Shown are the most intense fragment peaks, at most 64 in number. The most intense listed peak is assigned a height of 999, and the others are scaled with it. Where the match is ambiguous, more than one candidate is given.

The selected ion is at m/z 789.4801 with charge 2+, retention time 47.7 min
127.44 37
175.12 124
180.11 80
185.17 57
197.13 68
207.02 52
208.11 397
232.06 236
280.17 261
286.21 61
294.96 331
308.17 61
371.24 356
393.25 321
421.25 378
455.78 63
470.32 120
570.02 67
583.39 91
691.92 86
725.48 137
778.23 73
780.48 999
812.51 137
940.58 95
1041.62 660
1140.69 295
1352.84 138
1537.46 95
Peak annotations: y1 +R = 175.12, y3 +PV = 371.24, y4 +V = 470.32, y5 +I = 583.39, y7 +AA = 725.48, y8 +S = 812.51, y9 +Q = 940.58, y10 +T = 1041.62, y11 +V = 1140.69, y13 +VL = 1352.84, b2-H2O = 208.11, b3-NH3 = 308.17, b4-NH3 = 421.25, precursor-H2O²⁺ = 780.48, int. PV = 197.13
Best candidate: QPVLVTQSAAIVPVR (secure)
Modifications: none
Chemical formula: C71H124N20O20
Monoisotopic mass: 1576.9301 Da
Precursor error: +9.9 ppm
Intensity explained: 69%
Source protein: Large ribosomal subunit protein mL45 (MRPL45, Q9BRJ2)
Position in protein: 22-36

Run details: Sample organism: Homo sapiens. Proteolysis: trypsin. The fragmentation method was HCD.